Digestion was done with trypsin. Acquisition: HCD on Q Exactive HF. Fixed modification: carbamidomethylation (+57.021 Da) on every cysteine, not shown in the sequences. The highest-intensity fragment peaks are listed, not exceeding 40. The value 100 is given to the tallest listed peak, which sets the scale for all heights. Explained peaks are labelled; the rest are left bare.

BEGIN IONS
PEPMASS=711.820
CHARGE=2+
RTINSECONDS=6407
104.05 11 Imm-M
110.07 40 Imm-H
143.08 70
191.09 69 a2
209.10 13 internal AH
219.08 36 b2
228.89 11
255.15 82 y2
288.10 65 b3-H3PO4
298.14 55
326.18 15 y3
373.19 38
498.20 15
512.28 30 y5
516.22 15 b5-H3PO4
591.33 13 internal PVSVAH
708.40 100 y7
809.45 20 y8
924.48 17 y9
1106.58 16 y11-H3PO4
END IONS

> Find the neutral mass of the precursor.
Neutral mass = 2 × (m/z − 1.00728) = 1421.625 Da.

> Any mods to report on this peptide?
Yes, the peptide is modified: phosphorylation on S3.

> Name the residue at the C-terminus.
Residue: valine (V).

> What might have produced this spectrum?
1. SMS[+79.9663]LDTPVSVAHV, 98%

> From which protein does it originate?
Calcium-transporting ATPase (mca-3, Q95XP5), residues 1222 to 1234.

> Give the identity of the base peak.
You are looking at y7 at m/z 708.40, which corresponds to the last 7 residues (PVSVAHV), charge 1+.

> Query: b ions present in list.
b2.

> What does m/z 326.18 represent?
At m/z 326.18 the ion is y3, which denotes the last 3 residues (AHV), charge 1+.